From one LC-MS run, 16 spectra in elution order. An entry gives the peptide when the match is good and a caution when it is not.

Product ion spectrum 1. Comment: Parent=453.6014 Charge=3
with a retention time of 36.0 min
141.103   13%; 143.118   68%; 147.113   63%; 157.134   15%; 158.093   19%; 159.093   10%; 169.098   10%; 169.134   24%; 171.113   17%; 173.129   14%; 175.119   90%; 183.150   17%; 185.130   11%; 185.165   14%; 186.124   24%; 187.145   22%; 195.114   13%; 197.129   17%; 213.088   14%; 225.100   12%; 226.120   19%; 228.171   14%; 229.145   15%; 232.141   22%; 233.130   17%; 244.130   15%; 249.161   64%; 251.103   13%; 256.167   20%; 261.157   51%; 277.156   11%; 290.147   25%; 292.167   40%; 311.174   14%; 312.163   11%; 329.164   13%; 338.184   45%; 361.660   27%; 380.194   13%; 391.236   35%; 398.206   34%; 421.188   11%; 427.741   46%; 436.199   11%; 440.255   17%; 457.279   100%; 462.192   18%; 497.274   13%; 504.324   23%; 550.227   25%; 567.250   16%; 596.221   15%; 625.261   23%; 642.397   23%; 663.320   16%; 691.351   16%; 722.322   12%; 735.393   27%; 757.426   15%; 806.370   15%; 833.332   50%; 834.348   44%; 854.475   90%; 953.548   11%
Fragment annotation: 147.113 = y1, 229.145 = y4^2, 244.130 = y2-NH3, 249.161 = a2, 261.157 = y2, 277.156 = b2, 311.174 = internal PVN, 391.236 = internal YKV, 398.206 = internal PDGK, 427.741 = y8^2, 440.255 = y4-NH3, 457.279 = y4, 504.324 = b4, 642.397 = y6, 757.426 = y7, 854.475 = y8, 953.548 = y9
Peptide: LYKVPDGKPVNK as its M+1 isotope (0.99)
Mods: none | Elemental formula: C63H104N16O17 | Monoisotopic mass: 1356.7765 Da | Bond coverage: 8 of 11 | Stretches of unproven order: L1-Y2, G7-K8, P9-V10

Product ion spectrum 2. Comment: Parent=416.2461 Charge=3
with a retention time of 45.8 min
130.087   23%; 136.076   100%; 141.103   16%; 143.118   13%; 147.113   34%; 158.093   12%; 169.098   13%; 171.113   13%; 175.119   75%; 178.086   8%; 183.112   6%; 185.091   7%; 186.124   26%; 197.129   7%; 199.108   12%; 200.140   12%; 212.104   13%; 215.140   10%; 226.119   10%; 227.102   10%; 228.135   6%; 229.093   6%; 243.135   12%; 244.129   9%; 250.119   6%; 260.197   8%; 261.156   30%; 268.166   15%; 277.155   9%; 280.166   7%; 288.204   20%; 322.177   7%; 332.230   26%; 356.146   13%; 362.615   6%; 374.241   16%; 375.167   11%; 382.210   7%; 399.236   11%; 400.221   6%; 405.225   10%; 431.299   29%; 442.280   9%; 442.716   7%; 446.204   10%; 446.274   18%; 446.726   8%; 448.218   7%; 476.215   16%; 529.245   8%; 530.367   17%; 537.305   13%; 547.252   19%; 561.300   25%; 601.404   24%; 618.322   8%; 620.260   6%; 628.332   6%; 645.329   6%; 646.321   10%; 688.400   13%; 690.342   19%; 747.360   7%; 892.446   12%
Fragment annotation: 130.087 = y1-NH3, 136.076 = Y immonium, 147.113 = y1, 171.113 = a2, 199.108 = b2, 332.230 = y2, 375.167 = internal PNY, 431.299 = y3, 446.204 = internal PNYA, 448.218 = a4, 476.215 = b4, 529.245 = b5-H2O, 530.367 = y4, 547.252 = b5, 601.404 = y5, 618.322 = a6, 646.321 = b6
Peptide: TPNYAVAVVK(+57.02)K (0.90)
Mods: carbamidomethylation on K10 | Elemental formula: C57H95N15O16 | Monoisotopic mass: 1245.7081 Da | Bond coverage: 8 of 10 | Stretches of unproven order: T1-P2, N3-Y4

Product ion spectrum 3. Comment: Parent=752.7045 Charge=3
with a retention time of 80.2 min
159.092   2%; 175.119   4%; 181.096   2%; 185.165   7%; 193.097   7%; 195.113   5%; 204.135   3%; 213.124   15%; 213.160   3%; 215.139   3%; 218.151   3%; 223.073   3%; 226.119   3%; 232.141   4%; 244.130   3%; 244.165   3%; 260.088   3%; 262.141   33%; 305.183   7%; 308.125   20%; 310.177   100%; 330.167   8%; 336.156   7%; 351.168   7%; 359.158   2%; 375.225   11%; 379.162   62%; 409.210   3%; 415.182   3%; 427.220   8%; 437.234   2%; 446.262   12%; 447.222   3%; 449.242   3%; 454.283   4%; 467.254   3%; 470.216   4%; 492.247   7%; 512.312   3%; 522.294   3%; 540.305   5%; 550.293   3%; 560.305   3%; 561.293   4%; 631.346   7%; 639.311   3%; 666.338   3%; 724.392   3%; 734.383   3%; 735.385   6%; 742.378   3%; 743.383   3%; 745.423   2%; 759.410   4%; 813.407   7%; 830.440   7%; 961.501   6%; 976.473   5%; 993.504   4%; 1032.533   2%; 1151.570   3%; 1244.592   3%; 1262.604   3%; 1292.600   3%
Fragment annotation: 218.151 = y2, 447.222 = y4, 470.216 = b4, 560.305 = y5, 631.346 = y6, 666.338 = b6, 742.378 = y7-NH3, 743.383 = y7-NH3 iso1, 759.410 = y7, 813.407 = b7, 830.440 = y8, 976.473 = b8, 993.504 = y9, 1151.570 = y11, 1244.592 = b11-H2O, 1262.604 = b11
Peptide: FNAHPVFYQGTYAQALNDAK as its M+1 isotope (0.90)
Mods: none | Elemental formula: C104H147N27O30 | Monoisotopic mass: 2254.0807 Da | Bond coverage: 12 of 19 | Stretches of unproven order: F1-H4, P5-V6, G10-T11, N17-D18, A19-K20

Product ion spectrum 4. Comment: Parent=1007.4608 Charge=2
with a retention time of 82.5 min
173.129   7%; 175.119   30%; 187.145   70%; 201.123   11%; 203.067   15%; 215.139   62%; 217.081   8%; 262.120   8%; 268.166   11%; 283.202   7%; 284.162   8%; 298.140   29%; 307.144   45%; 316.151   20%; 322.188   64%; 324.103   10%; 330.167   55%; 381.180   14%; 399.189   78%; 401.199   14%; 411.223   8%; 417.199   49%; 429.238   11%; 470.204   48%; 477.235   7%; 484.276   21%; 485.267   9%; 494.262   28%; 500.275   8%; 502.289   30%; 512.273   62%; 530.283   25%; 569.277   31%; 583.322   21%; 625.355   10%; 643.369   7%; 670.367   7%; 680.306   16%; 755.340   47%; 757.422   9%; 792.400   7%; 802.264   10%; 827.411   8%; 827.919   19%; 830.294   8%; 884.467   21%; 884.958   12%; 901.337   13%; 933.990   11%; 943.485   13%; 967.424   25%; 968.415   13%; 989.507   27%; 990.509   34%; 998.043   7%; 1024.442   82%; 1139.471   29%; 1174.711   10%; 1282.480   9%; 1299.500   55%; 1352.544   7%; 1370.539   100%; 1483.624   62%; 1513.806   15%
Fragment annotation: 173.129 = internal SI-CO, 187.145 = a2, 201.123 = internal SI, 203.067 = internal DS, 215.139 = b2, 298.140 = internal LDS-H2O, 307.144 = y2, 316.151 = internal LDS, 324.103 = internal YC(+57.02), 330.167 = b3, 399.189 = b4-H2O, 417.199 = b4, 429.238 = internal LDSI, 470.204 = y3, 502.289 = a5, 512.273 = b5-H2O, 530.283 = b5, 569.277 = y4, 625.355 = b6-H2O, 643.369 = b6, 680.306 = y5-H2O, 755.340 = y6, 967.424 = y8, 1024.442 = y9, 1139.471 = y10, 1282.480 = y11-NH3, 1299.500 = y11, 1370.539 = y12, 1483.624 = y13
Peptide: TLDSIIAC(+57.02)DGPDGEVYC(+57.02)K as its M+1 isotope (0.90)
Mods: carbamidomethylation on C8 and carbamidomethylation on C17 | Elemental formula: C84H133N21O32S2 | Monoisotopic mass: 2011.8867 Da | Bond coverage: 13 of 17 | Stretches of unproven order: T1-L2, P11-D12, G13-E14, C17-K18

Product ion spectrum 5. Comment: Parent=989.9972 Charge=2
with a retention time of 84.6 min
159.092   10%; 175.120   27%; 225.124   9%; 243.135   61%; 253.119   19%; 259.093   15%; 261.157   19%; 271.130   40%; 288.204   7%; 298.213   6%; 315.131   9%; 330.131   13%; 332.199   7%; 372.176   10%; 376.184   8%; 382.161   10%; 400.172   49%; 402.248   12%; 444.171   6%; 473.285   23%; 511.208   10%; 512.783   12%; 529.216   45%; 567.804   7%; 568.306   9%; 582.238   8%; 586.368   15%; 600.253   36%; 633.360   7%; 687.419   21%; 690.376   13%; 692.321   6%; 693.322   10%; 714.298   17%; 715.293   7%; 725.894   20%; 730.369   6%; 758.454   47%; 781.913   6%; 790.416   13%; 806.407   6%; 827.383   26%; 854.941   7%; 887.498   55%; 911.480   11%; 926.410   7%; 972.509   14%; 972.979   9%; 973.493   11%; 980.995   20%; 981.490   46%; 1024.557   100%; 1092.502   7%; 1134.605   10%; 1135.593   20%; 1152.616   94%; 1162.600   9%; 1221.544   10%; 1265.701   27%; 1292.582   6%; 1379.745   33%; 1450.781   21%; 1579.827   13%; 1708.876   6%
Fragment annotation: 175.120 = y1, 243.135 = a2, 253.119 = b2-H2O, 259.093 = internal EE, 271.130 = b2, 288.204 = y2, 315.131 = internal EAN, 330.131 = internal EEA, 372.176 = a3, 382.161 = b3-H2O, 400.172 = b3, 402.248 = y3, 444.171 = internal EEAN, 473.285 = y4, 511.208 = b4-H2O, 512.783 = y9^2, 529.216 = b4, 567.804 = y10-H2O^2, 568.306 = y10-H2O^2 iso1, 582.238 = b5-H2O, 586.368 = y5, 600.253 = b5, 633.360 = y11^2, 687.419 = y6, 690.376 = y12^2, 714.298 = b6, 725.894 = y13^2, 758.454 = y7, 790.416 = y14^2, 827.383 = b7, 854.941 = y15^2, 887.498 = y8, 911.480 = y16^2, 980.995 = prec-H2O^2, 981.490 = prec-NH3^2, 1024.557 = y9, 1092.502 = b9, 1134.605 = y10-H2O, 1135.593 = y10-NH3, 1152.616 = y10, 1221.544 = b10, 1265.701 = y11, 1292.582 = b11, 1379.745 = y12, 1450.781 = y13, 1579.827 = y14, 1708.876 = y15
Peptide: (+42.01)-DLEEANIQHEATLANLR (0.85)
Mods: acetylation on the N-terminus | Elemental formula: C83H135N25O31 | Monoisotopic mass: 1977.9756 Da | Bond coverage: 16 of 16 | Stretches of unproven order: none

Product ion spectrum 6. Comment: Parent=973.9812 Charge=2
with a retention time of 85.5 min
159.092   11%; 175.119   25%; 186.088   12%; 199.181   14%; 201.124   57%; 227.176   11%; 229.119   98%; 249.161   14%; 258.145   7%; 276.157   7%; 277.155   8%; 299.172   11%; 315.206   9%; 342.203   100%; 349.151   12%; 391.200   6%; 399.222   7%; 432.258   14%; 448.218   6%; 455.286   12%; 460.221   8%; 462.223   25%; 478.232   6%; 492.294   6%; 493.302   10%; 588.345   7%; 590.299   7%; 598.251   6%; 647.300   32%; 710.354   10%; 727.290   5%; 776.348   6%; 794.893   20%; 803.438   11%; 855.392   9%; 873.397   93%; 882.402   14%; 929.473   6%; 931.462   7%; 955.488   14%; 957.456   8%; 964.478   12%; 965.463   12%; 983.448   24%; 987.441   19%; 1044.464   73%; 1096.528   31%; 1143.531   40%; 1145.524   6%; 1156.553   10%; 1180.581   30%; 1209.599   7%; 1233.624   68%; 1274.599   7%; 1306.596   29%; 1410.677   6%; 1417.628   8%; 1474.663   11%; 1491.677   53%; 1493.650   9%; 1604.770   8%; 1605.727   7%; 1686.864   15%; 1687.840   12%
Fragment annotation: 186.088 = internal GQ, 199.181 = internal IL-CO, 201.124 = a2, 227.176 = internal IL, 229.119 = b2, 258.145 = y2-H2O, 276.157 = y2, 299.172 = internal IGQ, 342.203 = b3, 349.151 = internal GQY, 391.200 = internal QYV, 448.218 = internal GQYV, 455.286 = b4, 462.223 = y4, 598.251 = internal PEGQGE, 647.300 = y6, 776.348 = y7, 803.438 = b7, 855.392 = y8-H2O, 873.397 = y8, 964.478 = prec-H2O^2, 987.441 = y9, 1044.464 = y10, 1143.531 = y11, 1306.596 = y12, 1417.628 = y13-NH3, 1474.663 = y14-NH3, 1491.677 = y14, 1604.770 = y15
Peptide: DILIGQYVGNPEGQGEEK as its M+1 isotope (0.99)
Mods: none | Elemental formula: C84H132N22O31 | Monoisotopic mass: 1944.9429 Da | Bond coverage: 12 of 17 | Stretches of unproven order: D1-I2, G5-Q6, G13-Q14, G15-E16, E17-K18

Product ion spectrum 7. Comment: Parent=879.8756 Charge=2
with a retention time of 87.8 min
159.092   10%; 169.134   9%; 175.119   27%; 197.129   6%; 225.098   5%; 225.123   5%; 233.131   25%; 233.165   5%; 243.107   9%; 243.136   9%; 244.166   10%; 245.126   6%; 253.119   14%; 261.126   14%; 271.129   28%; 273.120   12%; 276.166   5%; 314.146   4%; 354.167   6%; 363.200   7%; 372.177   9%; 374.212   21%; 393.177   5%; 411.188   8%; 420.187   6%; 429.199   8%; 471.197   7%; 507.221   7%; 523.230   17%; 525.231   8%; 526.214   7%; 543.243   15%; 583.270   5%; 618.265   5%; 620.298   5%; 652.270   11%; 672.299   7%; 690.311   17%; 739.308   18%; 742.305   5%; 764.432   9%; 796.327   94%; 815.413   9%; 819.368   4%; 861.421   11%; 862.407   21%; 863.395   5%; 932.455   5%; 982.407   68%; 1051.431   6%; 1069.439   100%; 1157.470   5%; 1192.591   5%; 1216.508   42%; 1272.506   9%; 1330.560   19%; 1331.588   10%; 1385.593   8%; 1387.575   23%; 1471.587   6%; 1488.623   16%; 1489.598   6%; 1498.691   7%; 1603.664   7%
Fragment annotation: 159.092 = W immonium, 175.119 = y1, 243.136 = a2, 253.119 = b2-H2O, 271.129 = b2, 273.120 = internal TGN, 276.166 = y2, 354.167 = b3-H2O, 363.200 = y3, 372.177 = b3, 411.188 = b4-H2O, 420.187 = internal TGNF, 429.199 = b4, 523.230 = y4, 525.231 = b5-H2O, 526.214 = b5-NH3, 543.243 = b5, 652.270 = y5, 672.299 = b6-H2O, 690.311 = b6, 739.308 = y6, 796.327 = y7, 982.407 = y8, 1051.431 = y9-H2O, 1069.439 = y9, 1216.508 = y10, 1330.560 = y11, 1387.575 = y12, 1471.587 = y13-NH3, 1488.623 = y13
Peptide: (+42.01)-LDTGNFSWGSEC(+57.02)STR (0.75)

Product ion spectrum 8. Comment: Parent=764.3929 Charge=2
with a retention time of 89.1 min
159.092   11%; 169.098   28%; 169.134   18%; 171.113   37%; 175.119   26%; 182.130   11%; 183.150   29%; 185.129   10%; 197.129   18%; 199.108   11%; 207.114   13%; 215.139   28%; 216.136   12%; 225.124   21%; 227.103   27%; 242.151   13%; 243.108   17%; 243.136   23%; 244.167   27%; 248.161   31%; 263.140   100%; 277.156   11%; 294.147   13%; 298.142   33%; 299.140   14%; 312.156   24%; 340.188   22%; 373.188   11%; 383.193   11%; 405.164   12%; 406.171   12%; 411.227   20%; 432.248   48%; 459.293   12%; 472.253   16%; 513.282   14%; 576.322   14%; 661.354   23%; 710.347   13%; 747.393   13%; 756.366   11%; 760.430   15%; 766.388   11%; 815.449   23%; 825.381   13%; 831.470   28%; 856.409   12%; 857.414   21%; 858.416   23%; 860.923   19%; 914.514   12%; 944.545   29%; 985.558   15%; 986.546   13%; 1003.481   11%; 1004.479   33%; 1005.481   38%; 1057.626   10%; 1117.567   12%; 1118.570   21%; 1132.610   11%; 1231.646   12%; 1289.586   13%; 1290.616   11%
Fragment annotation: 169.098 = b2, 248.161 = y2, 298.142 = b3, 411.227 = b4, 710.347 = y6-H2O, 856.409 = y8, 857.414 = y8 iso1, 1003.481 = y9, 1004.479 = y9 iso1, 1005.481 = y9 iso2
Peptide: APELIFGATDYTTK as its M+1 isotope (0.80)

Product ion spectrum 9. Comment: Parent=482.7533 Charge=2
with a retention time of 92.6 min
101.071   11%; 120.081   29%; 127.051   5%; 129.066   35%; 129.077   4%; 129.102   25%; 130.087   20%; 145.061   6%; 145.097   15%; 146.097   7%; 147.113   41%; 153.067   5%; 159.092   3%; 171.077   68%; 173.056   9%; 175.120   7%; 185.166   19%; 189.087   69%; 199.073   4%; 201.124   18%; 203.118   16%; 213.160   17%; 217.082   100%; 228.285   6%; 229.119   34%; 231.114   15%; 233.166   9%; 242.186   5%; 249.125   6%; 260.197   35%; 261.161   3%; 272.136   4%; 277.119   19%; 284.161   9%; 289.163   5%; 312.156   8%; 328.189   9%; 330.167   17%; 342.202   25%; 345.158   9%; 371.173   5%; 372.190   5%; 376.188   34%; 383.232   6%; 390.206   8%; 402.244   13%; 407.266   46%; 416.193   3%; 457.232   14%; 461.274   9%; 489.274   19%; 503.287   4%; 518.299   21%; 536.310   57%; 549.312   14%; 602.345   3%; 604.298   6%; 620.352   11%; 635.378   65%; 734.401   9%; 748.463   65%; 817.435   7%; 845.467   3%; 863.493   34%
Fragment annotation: none made
Peptide: no reliable match

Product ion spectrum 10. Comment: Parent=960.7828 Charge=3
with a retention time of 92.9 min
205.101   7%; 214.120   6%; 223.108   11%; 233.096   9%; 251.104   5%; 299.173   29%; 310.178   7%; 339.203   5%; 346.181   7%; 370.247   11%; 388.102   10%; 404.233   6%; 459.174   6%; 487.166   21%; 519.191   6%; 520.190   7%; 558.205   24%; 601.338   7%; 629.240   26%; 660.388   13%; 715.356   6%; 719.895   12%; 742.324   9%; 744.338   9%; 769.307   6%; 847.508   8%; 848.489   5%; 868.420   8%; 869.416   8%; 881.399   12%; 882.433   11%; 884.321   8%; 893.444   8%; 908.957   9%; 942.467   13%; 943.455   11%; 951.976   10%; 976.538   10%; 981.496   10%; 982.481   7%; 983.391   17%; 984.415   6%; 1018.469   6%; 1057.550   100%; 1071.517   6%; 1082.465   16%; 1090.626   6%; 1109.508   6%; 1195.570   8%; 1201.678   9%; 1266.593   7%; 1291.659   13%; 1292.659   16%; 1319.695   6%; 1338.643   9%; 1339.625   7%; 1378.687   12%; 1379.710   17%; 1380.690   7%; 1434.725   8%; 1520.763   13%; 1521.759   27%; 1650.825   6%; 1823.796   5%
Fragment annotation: 205.101 = a2, 233.096 = b2, 346.181 = b3, 744.338 = y5, 881.399 = y6, 1071.517 = b9, 1109.508 = y8
Peptide: TMLITHMQDLQ(+0.98)EVTQEVHYENYR as its M+1 isotope (0.40); alternatively TMLITHMQDLQEVTQ(+0.98)EVHYENYR as its M+1 isotope (0.30); alternatively TMLITHMQDLQEVTQEVHYENYR as its M+2 isotope (0.10)

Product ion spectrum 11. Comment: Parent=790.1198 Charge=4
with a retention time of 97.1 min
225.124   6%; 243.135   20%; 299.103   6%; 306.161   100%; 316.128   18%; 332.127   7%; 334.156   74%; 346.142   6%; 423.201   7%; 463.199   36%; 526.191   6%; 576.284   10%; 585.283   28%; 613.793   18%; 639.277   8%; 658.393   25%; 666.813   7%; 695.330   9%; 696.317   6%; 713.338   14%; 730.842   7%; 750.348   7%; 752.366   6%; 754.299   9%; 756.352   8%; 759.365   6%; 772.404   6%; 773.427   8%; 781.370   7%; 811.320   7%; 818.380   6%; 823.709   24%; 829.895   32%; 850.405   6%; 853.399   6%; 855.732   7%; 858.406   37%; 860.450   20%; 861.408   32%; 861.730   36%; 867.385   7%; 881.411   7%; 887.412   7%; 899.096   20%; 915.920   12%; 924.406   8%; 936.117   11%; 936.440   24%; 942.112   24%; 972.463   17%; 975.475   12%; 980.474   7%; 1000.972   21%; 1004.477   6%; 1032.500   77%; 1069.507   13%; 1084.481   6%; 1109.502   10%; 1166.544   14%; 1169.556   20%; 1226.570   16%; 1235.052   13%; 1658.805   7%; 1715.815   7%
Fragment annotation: 225.124 = internal EI-H2O, 243.135 = internal EI, 306.161 = a2, 316.128 = internal WE, 334.156 = b2, 463.199 = b3, 526.191 = internal SDEH(+57.02), 576.284 = b4, 585.283 = y10^2, 658.393 = y5, 666.813 = y11^2, 713.338 = y19^3, 730.842 = y13^2, 750.348 = b12^2, 756.352 = y20^3, 773.427 = y6, 781.370 = y14^2, 823.709 = y22^3, 829.895 = y15^2, 860.450 = y7, 861.408 = y23^3, 887.412 = y16^2, 899.096 = y24^3, 942.112 = y25^3, 972.463 = y18^2, 975.475 = y8, 1032.500 = y9, 1069.507 = y19^2, 1169.556 = y10, 1235.052 = y22^2, 1658.805 = y15
Peptide: FWEIISDEH(+57.02)GIDPTGAYHGDSDLQLER (0.30); alternatively FWEIISDEHGID(+57.02)PTGAYHGDSDLQLER (0.25); alternatively FWEIISDEHGIDPTGAYH(+57.02)GDSDLQLER (0.10)

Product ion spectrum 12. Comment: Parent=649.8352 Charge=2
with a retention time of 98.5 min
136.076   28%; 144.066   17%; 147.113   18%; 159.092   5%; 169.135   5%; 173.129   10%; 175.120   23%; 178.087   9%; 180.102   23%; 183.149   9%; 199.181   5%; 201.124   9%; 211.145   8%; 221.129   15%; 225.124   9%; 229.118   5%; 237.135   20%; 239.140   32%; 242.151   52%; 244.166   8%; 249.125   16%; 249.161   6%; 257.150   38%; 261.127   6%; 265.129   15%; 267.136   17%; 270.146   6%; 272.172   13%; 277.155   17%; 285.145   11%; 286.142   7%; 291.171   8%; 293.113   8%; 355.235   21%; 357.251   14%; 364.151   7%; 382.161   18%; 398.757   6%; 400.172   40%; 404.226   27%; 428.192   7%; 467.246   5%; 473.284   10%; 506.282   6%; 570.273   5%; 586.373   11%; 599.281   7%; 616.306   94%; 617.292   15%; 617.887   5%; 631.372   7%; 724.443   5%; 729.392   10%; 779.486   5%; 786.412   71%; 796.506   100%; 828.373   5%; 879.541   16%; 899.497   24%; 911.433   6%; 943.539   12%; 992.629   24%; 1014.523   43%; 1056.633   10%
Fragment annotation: 144.066 = a1, 175.120 = y1, 257.150 = a2, 267.136 = b2-H2O, 285.145 = b2, 286.142 = internal DIG, 382.161 = b3-H2O, 400.172 = b3, 404.226 = y4, 570.273 = b5, 599.281 = y6-NH3, 616.306 = y6, 729.392 = y7, 786.412 = y8, 899.497 = y9, 1014.523 = y10
Peptide: (+42.01)-EIDIGIPDATGR (0.75)

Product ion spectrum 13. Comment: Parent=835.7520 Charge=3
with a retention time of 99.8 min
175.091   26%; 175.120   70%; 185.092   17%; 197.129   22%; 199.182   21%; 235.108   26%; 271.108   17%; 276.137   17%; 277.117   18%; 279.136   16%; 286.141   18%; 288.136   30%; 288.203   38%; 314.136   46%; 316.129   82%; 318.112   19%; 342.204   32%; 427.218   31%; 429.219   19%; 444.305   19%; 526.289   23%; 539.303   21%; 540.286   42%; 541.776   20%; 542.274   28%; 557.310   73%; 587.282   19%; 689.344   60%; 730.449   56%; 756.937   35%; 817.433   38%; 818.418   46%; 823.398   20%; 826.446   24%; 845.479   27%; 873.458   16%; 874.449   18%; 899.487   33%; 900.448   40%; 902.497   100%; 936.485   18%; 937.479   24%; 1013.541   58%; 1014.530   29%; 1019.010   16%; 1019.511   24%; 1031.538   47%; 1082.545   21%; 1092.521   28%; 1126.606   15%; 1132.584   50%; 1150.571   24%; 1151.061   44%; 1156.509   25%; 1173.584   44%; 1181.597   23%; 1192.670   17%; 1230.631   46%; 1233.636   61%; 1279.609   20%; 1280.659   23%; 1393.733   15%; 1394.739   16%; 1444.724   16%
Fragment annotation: 175.120 = y1, 288.203 = y2, 542.274 = b5, 587.282 = b10^2, 689.344 = b6, 730.449 = y6, 845.479 = y7, 899.487 = b8, 900.448 = y16-NH3^2, 902.497 = y8, 1013.541 = b9, 1014.530 = y9-NH3, 1031.538 = y9, 1132.584 = y10, 1233.636 = y11
Peptide: AVYAHFPINC(+57.02)VTTEGN(+0.98)SIIEIR (0.98)
Mods: carbamidomethylation on C10 and deamidation on N16 | Elemental formula: C111H173N29O35S | Monoisotopic mass: 2504.2370 Da | Bond coverage: 13 of 21 | Stretches of unproven order: A1-H5, P7-I8, S17-E20

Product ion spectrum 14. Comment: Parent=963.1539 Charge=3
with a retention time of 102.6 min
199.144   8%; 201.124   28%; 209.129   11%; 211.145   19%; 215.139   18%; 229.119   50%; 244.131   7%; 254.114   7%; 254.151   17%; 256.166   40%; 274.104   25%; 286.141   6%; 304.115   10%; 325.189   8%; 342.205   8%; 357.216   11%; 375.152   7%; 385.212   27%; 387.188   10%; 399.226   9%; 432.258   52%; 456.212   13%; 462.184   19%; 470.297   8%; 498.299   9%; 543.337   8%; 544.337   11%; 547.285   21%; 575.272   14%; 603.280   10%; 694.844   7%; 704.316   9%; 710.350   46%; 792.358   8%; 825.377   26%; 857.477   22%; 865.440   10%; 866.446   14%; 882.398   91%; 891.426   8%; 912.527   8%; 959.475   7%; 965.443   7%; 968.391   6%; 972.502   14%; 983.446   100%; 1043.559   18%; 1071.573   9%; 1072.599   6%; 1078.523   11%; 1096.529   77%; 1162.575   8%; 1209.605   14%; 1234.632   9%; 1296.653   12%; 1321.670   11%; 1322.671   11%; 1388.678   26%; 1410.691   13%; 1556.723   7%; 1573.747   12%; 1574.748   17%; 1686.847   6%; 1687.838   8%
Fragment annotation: 387.188 = y3-H2O, 694.844 = y12^2, 792.358 = y6, 891.426 = y7, 1043.559 = b10, 1162.575 = y10, 1388.678 = y12
Peptide: KATLEVGNVMPVGAMPEGTIVC(+57.02)NLEEK as its M+1 isotope (0.60)

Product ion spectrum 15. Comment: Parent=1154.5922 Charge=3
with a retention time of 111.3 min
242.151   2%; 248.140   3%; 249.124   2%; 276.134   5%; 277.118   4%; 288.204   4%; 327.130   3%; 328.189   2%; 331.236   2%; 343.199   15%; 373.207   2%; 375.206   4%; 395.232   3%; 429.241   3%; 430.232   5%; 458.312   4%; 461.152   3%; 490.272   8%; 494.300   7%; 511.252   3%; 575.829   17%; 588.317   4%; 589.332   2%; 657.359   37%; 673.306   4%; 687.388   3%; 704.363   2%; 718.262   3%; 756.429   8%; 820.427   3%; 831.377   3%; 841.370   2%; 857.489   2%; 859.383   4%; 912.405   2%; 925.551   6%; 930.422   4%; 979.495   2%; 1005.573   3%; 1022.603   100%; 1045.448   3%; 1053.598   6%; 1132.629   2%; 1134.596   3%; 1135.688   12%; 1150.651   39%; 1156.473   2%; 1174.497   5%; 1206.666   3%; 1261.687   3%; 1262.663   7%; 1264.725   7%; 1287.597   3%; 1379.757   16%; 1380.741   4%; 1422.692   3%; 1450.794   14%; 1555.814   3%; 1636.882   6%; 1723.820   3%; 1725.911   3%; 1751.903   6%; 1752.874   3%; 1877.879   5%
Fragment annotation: 327.130 = internal PGGD, 331.236 = y3, 343.199 = b3, 375.206 = internal QFV, 395.232 = internal PPTV, 429.241 = y4-NH3, 490.272 = b4, 494.300 = internal PPTVV, 511.252 = internal PGGDLA, 575.829 = y12^2, 588.317 = internal PTGFK(+57.02), 589.332 = b5, 657.359 = y7, 687.388 = internal PTGFK(+57.02)V, 704.363 = b6, 756.429 = y8, 1053.598 = y11, 1132.629 = y12-H2O, 1150.651 = y12, 1206.666 = y23^2, 1261.687 = y13-NH3, 1287.597 = b11-H2O, 1555.814 = y15, 1725.911 = y17
Peptide: TIQFVDWC(+57.02)PTGFK(+57.02)VGINYQPPTVVPGGDLAK (0.35)

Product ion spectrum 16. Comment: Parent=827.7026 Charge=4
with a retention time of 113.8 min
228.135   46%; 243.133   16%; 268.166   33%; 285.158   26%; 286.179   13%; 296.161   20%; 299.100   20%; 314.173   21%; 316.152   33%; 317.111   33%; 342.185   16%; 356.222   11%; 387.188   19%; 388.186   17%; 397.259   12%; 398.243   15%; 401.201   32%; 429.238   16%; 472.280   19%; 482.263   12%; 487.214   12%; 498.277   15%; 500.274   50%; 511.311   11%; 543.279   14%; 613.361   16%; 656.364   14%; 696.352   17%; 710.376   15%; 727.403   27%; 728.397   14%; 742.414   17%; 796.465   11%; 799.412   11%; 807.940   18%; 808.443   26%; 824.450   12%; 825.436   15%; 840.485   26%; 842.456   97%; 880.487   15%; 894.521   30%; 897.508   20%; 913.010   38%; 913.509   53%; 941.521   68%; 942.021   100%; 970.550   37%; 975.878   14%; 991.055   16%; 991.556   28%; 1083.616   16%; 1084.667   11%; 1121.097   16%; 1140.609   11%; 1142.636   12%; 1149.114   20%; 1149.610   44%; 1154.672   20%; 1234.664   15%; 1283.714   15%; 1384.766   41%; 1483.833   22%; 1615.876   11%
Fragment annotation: 228.135 = internal IN, 268.166 = b3-H2O, 285.158 = internal NIG, 286.179 = b3, 296.161 = internal EAL-H2O, 314.173 = internal EAL, 316.152 = internal TDV, 317.111 = internal GGSD, 342.185 = internal PLM, 397.259 = y3, 398.243 = internal INIG, 401.201 = b4, 429.238 = internal ITDV, 472.280 = a5, 482.263 = b5-H2O, 500.274 = b5, 613.361 = b6, 696.352 = internal PYANHL, 710.376 = b7-NH3, 727.403 = b7, 728.397 = y20^3, 742.414 = y13^2, 807.940 = y14^2, 808.443 = y14^2 iso1, 825.436 = y7-NH3, 840.485 = b8, 842.456 = y7, 880.487 = b9-NH3, 897.508 = b9, 913.010 = y16^2, 913.509 = y16^2 iso1, 941.521 = y17^2, 942.021 = y17^2 iso1, 970.550 = y8, 991.055 = y18^2, 991.556 = y18^2 iso1, 1149.114 = y22^2, 1149.610 = y22^2 iso1, 1154.672 = y10, 1283.714 = y11, 1384.766 = y12, 1483.833 = y13
Peptide: AITDVINIGIGGSDVGPLMVTEALKPYANHLK as its M+1 isotope (0.99)
Mods: none | Elemental formula: C148H244N38O45S | Monoisotopic mass: 3305.7693 Da | Bond coverage: 20 of 31 | Stretches of unproven order: A1-T3, S13-D14, P17-L18, A23-L24, P26-N29, H30-K32

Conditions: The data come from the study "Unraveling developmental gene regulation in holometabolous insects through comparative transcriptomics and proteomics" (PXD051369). This sample is of Bombyx mori origin. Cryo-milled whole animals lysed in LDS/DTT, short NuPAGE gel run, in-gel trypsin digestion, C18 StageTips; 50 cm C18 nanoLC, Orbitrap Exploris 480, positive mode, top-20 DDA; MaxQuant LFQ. Recorded for this sample: material: whole animal; time: pupa, day 3 post-pupation; stage: pupa. Enzymatic digestion was performed using trypsin. The measurements used Orbitrap Exploris 480 as the mass spectrometer and HCD for fragmentation.